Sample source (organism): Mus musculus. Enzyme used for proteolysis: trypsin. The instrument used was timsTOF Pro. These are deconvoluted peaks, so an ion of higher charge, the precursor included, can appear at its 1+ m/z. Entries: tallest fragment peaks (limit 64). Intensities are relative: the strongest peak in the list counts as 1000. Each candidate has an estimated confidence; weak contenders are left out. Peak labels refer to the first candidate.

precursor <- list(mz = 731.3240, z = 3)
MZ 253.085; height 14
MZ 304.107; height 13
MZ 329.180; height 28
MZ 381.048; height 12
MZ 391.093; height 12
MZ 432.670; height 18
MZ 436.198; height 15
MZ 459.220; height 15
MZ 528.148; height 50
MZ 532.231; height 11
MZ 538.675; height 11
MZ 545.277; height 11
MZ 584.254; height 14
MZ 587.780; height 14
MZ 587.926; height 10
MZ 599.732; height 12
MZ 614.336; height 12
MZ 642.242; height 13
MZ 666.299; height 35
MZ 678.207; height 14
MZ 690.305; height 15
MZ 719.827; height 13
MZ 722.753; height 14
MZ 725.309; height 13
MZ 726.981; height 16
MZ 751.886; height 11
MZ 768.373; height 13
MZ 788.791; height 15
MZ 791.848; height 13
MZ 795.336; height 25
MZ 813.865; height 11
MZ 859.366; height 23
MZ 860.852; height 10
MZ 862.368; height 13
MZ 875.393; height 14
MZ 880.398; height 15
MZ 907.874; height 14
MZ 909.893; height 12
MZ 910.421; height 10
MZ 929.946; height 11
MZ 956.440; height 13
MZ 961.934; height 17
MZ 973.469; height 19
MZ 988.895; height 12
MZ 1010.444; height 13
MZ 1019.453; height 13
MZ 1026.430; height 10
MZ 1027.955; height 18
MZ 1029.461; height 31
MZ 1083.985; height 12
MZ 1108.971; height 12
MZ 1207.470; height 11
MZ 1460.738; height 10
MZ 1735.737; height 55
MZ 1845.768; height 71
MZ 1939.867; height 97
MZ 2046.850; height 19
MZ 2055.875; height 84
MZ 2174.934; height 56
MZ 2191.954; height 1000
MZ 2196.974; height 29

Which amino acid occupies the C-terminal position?
The residue is lysine (K).

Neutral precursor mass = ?
With 1.00728 as the proton mass, (m/z − 1.00728) × 3 = 2190.950 Da.

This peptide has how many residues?
Residues: 17.

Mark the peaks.
| m/z | ion |
|---|---|
| 329.18 | y3-18 |
| 528.15 | b4 |
| 584.25 | b9(2+) |
| 719.83 | y11(2+) |
| 725.31 | precursor-18(3+) |
| 859.37 | b13(2+) |
| 862.37 | y7 |
| 910.42 | b7 |
| 961.93 | y15-17(2+) |
| 1019.45 | y16-17(2+) |
| 1027.96 | y16(2+) |
| 1845.77 | b14 |
| 1939.87 | y15 |
| 2191.95 | precursor |

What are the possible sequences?
1. HDC(+57.02)DLLREQYEEEQEAK - firm

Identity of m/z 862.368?
The ion at m/z 862.368 is y7, corresponding to the last 7 residues (EEEQEAK), charge 1+.

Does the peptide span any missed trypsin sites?
The missed-cleavage count is 1, with no cut after R7.